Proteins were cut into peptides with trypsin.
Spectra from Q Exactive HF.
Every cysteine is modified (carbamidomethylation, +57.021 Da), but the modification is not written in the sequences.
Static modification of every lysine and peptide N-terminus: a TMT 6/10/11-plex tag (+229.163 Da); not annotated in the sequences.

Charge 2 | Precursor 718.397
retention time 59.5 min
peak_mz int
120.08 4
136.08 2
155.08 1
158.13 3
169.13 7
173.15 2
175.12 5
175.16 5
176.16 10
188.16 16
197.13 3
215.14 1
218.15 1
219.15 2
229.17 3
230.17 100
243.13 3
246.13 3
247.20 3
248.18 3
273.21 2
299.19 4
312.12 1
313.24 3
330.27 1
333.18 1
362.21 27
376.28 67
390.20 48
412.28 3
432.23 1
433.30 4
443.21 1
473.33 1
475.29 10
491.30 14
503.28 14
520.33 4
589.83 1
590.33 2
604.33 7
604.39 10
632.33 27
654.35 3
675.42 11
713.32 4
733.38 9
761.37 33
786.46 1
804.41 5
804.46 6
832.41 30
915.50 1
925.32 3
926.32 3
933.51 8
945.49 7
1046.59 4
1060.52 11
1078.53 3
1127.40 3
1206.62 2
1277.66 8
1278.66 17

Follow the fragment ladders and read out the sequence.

The precursor's neutral mass is 1434.779 Da, given m/z 718.397 and charge 2+.

Series: y; read from: C-terminus; start: water plus a proton (19.018):
y1 376.28: +357.26 = K(+229.16)
y2 491.30: +115.02 = D
y3 604.39: +113.09 = L/I
y4 675.42: +71.03 = A
y5 804.46: +129.04 = E
y6 933.51: +129.05 = E
y7 1046.59: +113.08 = L/I
From: last y ion; to: whole peptide (MH+); difference: 389.20 = C(+57.02) with the terminal +229.16

Start at 1.007 (a proton) and follow the b series from the N-terminus:
b1 390.20: +389.19 = C(+57.02) with the terminal +229.16
b2 503.28: +113.08 = L/I
b3 632.33: +129.05 = E
b4 761.37: +129.04 = E
b5 832.41: +71.04 = A
b6 945.49: +113.08 = L/I
b7 1060.52: +115.03 = D
Delta (MH+ - H2O - last b): 357.26 = K(+229.16)

We match the spectrum to CIEEAIDK, calculated mass 1434.779 Da. The steps do not tell L from I, so the letters chosen there are not shown by the ladders.

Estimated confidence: 99%
Matched peaks: 215.14: IE-CO internal | 230.17: tag ion | 243.13: IE internal | 362.21: a1 | 376.28: y1 | 390.20: b1 | 443.21: IEEA internal | 475.29: a2 | 491.30: y2 | 503.28: b2 | 604.33: a3 | 604.39: y3 | 632.33: b3 | 675.42: y4 | 733.38: a4 | 761.37: b4 | 786.46: y5-H2O | 804.41: a5 | 804.46: y5 | 832.41: b5 | 915.50: y6-H2O | 933.51: y6 | 945.49: b6 | 1046.59: y7 | 1060.52: b7